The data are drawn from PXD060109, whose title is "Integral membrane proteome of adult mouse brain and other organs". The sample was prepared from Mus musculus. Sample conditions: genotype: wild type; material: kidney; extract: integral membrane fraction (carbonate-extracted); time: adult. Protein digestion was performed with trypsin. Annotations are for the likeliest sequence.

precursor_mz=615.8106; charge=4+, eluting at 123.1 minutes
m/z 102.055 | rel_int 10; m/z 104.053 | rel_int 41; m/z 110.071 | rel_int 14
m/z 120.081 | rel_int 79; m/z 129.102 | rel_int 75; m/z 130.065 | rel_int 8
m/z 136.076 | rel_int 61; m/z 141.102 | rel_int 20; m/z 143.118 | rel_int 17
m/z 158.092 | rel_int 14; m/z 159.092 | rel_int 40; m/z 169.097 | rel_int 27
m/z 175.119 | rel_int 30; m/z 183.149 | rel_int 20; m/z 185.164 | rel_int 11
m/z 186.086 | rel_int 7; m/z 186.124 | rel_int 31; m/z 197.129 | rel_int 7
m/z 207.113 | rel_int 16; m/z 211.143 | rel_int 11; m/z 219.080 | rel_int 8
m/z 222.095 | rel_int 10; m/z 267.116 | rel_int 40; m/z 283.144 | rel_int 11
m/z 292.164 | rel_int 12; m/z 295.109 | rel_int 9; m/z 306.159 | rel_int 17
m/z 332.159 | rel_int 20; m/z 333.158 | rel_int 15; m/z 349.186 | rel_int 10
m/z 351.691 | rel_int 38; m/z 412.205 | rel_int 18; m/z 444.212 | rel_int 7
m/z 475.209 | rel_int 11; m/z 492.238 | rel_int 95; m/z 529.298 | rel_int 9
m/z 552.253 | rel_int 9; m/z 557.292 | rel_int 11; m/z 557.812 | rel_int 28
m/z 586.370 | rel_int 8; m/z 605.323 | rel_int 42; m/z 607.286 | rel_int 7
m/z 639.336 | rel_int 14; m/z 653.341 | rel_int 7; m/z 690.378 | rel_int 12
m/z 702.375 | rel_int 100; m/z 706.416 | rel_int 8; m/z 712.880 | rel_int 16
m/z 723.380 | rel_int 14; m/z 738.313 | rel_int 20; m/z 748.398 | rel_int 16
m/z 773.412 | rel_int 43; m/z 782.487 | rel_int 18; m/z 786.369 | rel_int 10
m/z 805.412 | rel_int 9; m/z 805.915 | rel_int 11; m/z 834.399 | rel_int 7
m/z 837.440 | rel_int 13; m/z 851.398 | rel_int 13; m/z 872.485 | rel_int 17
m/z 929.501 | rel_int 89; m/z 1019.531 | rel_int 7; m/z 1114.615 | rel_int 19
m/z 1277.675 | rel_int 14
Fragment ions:
175.119  y1 +R
306.159  y2 +M
492.238  y3 +W
605.323  y4 +L
702.375  y5 +P
351.691  y5²⁺
773.412  y6 +A
872.485  y7 +V
929.501  y8 +G
1114.615  y9 +K[+57.0215]
557.812  y9²⁺
1277.675  y10 +Y
712.880  y11²⁺ +F
748.398  y12²⁺ +A
805.412  y13²⁺ +N
295.109  b2 +MY
552.253  b4 +KE
738.313  b6 +EG
851.398  b7 +L
158.092  y1-NH3
475.209  y3-NH3
786.369  b13-NH3²⁺
267.116  a2
141.102  internal AP-CO
169.097  internal AP
183.149  internal PL-CO
186.086  internal NA
211.143  internal PL
292.164  internal YK
333.158  internal NAF
349.186  internal YK[+57.0215]
444.212  internal KEEG
102.055  E immonium
104.053  M immonium
120.081  F immonium
136.076  Y immonium
159.092  W immonium
805.915  y13²⁺ 13C
Assignment: MYKEEGLNAFYK[+57.0215]GVAPLWMR, probability 90%
Chemical formula: C114H170N28O29S2 | Theoretical neutral mass: 2459.2130 Da | Error: +0.1 ppm | Intensity explained: 74% | Cleavages seen: 16 of 19 | Protein: Solute carrier family 25 member 3 (Slc25a3, Q8VEM8) | Position in protein: 202-221 | Measured neutral mass: 2459.213 Da | Order not shown by the fragments: M1-Y2, K3-E4, E5-G6